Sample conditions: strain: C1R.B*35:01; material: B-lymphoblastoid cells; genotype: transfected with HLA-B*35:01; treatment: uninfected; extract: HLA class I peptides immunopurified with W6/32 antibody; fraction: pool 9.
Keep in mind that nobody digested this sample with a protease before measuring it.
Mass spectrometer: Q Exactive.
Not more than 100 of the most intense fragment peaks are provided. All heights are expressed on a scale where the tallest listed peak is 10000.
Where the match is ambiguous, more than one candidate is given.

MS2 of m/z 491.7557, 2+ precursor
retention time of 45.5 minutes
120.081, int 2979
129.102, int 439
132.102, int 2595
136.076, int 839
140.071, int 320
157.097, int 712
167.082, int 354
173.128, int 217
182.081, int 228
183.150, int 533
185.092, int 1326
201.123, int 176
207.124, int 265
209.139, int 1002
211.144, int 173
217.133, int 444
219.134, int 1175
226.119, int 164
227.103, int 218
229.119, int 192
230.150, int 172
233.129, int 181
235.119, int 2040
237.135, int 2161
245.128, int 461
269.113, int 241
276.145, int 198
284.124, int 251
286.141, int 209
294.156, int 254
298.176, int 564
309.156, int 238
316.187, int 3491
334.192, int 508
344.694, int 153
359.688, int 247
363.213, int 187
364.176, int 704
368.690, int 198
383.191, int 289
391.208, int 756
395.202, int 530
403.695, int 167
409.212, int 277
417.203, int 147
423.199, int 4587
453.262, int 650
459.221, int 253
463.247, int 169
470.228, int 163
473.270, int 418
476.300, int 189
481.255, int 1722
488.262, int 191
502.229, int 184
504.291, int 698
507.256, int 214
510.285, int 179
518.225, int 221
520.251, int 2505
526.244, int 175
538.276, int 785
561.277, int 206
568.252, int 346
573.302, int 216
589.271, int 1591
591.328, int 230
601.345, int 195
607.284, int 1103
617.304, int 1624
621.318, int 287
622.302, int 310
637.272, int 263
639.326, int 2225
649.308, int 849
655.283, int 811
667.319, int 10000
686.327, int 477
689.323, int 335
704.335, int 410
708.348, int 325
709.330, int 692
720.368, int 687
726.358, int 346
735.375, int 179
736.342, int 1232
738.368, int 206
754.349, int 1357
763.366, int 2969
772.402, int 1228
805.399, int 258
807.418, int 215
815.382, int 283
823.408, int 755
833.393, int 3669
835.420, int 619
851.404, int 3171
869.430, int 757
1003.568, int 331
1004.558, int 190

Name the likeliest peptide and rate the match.
FPHVGEPSL
Confidence in the match: 99%

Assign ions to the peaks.
667.319 b6
423.199 int(HVGE)
833.393 b8-H2O
316.187 y3
851.404 b8
120.081 imm(F)
132.102 y1
520.251 int(PHVGE)
639.326 a6
237.135 int(HV)
235.119 int(PH)
481.255 b4
617.304 int(PHVGEP)
185.092 int(PS)
219.134 y2
209.139 int(HV-CO)
649.308 b6-H2O
538.276 b5
391.208 int(PHVG)
823.408 a8
157.097 int(VG)
364.176 b3-H2O
720.368 y7-H2O
453.262 a4
298.176 y3-H2O
245.128 b2
217.133 a2
129.102 int(VG-CO)
167.082 int(PS-H2O)
383.191 int(VGEP)
409.212 y8-H2O++
207.124 int(PH-CO)
294.156 int(HVG)
284.124 int(GEP)
227.103 int(EP)
286.141 int(VGE)
510.285 a5
201.123 y2-H2O
463.247 b4-H2O
417.203 b8-H2O++

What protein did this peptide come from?
NLR family CARD domain-containing protein 3 (NLRC3, Q7RTR2), residues 198 to 206.

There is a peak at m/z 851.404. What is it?
m/z 851.404: b8, the first 8 residues (FPHVGEPS), charge 1+.

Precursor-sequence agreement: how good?
That is an error of +4.9 ppm, since the calculated m/z is 491.7533.